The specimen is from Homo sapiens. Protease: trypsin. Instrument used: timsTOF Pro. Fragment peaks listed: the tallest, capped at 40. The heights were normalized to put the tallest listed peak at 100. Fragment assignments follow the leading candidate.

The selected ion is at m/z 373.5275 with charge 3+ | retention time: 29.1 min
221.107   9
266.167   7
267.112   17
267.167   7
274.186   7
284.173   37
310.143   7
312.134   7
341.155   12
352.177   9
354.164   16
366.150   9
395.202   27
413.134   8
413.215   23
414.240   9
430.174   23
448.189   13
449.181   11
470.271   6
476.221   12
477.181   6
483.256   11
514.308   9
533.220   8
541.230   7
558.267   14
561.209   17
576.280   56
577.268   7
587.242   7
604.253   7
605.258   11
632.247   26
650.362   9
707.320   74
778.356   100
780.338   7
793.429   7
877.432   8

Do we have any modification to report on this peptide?
No, nothing to report.

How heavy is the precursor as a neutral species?
Subtract 1.00728 from the m/z and multiply the result by 3: 1117.561 Da.

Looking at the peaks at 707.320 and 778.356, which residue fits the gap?
Difference 71.036, in line with alanine (A) (residue mass 71.037).

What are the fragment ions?
778.36 -> y6, 707.32 -> y5, 576.28 -> y4, 284.17 -> y2, 395.20 -> y3-H2O, 430.17 -> internal YEH, 413.22 -> y3, 354.16 -> y5^2, 558.27 -> y4-H2O, 366.15 -> internal AMY, 877.43 -> y7

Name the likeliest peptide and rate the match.
1. GALVAMYEHK, 99%

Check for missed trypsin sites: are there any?
Count: 0.

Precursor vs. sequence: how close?
The calculated m/z comes out at 373.5269, for an error of +1.5 ppm.